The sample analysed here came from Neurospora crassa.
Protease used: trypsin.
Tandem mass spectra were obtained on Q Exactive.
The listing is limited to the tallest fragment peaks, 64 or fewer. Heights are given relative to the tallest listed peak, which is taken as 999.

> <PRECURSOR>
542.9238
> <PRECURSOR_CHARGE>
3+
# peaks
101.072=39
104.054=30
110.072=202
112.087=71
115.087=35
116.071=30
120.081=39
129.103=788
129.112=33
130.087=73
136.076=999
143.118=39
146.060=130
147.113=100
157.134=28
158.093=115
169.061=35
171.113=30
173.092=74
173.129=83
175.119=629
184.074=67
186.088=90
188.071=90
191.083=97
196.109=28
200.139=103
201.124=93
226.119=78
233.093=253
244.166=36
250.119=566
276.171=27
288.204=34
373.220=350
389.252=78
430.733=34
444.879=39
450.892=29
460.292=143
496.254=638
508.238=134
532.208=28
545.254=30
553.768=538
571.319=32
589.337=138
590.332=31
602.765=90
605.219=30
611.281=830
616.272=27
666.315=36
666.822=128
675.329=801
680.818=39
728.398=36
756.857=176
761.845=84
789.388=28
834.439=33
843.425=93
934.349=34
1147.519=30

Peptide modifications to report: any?
None.

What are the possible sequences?
NYKDDMDREATIR (prob. 0.99)

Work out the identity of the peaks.
immonium M at 104.054, immonium R-NH3 at 112.087, immonium R at 129.112, immonium Y at 136.076, y1-NH3 at 158.093, internal-AT at 173.092, y1 at 175.119, a2 at 250.119, y2 at 288.204, y6++ at 373.220, y3 at 389.252, y7++ at 430.733, y4 at 460.292, y8++ at 496.254, y9-NH3++ at 545.254, y9++ at 553.768, y5-H2O at 571.319, y5 at 589.337, y10-NH3++ at 602.765, y10++ at 611.281, y11-NH3++ at 666.822, y11++ at 675.329, y12++ at 756.857, y7-NH3 at 843.425

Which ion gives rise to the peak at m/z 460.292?
The signal at m/z 460.292 is annotated y4: the last 4 residues (ATIR), charge 1+.

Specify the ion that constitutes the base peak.
m/z 136.076 is labelled immonium Y, which refers to the immonium ion of tyrosine.

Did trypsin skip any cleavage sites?
2 found, after K3 and R8.